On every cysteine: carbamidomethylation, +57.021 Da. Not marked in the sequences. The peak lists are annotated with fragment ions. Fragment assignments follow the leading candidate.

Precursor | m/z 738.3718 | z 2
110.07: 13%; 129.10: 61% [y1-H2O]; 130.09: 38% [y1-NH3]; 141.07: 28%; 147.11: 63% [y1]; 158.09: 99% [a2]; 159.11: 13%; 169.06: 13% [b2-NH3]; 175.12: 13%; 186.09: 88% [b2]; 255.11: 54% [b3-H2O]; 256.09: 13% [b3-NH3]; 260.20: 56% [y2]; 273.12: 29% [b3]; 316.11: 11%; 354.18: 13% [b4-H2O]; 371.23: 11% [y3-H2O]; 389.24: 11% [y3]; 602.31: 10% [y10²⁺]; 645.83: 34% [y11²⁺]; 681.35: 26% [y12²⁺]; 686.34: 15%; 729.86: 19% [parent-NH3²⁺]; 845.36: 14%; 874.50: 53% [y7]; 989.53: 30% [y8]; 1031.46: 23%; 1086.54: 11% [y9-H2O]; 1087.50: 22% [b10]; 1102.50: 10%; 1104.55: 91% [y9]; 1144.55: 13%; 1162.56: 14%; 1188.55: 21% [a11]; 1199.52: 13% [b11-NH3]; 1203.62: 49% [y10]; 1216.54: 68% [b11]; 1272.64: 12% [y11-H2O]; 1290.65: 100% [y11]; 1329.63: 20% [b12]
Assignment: NASVDDSRLEELK, probability 99%
Precursor error: +1.8 ppm
Intensity explained: 87%
Cleavages seen: 9 of 12
Protein match: Ubiquitin-like modifier-activating enzyme 1 (UBA1, P22314)
Protein positions: 818-830
Precursor neutral mass: 1474.729 Da
Stretches of unproven order: S7-E10

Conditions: Source species: Homo sapiens. Sample details: clinical group: histologically normal; time: adult; material: pancreas; extract: basic reversed-phase peptide fractionation; method: basic reversed-phase fractionation, LTQ Orbitrap Elite; fraction: 15. Fragment ions were generated by HCD.